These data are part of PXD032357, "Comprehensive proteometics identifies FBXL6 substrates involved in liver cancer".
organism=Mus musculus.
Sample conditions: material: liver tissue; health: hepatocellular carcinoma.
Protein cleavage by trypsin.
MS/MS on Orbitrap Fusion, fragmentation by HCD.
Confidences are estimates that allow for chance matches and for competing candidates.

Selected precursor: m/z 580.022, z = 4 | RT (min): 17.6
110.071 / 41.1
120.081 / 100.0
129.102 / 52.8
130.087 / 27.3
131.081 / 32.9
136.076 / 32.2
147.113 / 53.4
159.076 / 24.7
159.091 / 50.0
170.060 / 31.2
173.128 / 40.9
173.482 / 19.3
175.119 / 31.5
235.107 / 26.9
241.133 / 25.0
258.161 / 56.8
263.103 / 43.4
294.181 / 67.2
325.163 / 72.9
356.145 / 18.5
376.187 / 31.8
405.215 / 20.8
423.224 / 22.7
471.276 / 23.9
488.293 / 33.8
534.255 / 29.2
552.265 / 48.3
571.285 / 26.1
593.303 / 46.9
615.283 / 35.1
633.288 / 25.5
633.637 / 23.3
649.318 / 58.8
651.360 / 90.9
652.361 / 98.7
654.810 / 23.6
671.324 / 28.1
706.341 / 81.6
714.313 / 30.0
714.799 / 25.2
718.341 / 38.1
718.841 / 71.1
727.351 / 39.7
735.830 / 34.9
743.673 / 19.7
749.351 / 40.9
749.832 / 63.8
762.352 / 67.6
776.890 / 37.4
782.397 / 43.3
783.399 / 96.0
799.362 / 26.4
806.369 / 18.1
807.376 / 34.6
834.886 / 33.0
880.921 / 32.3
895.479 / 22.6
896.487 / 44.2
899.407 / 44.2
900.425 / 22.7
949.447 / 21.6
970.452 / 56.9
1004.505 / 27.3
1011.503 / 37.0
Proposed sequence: ASFNHFDK(gg)DHGGALGPEEFK
How sure: 99%
Next best: none
Modifications: a diglycine remnant of ubiquitin on K8
Calculated monoisotopic mass: 2316.0560 Da
Bonds covered: 16 of 19
Species: Mus musculus
Measured neutral mass: 2316.059 Da
Order not shown by the fragments: D7-D9
Peak assignments: 147.11 y1 | 294.18 y2 | 423.22 y3 | 552.27 y4 | 649.32 y5 | 325.16 y5++ | 706.34 y6 | 1004.51 y10 | 571.29 y11++ | 807.38 y14++ | 880.92 y15++ | 949.45 y16++ | 671.32 y17+++ | 749.35 y19+++ | 159.08 b2 | 714.31 b12++ | 749.83 b13++ | 806.37 b14++ | 834.89 b15++ | 129.10 y1-H2O | 130.09 y1-NH3 | 405.22 y3-H2O | 534.26 y4-H2O | 131.08 a2 | 235.11 int. SF | 263.10 int. FD | 356.15 int. PEE | 110.07 H immonium | 120.08 F immonium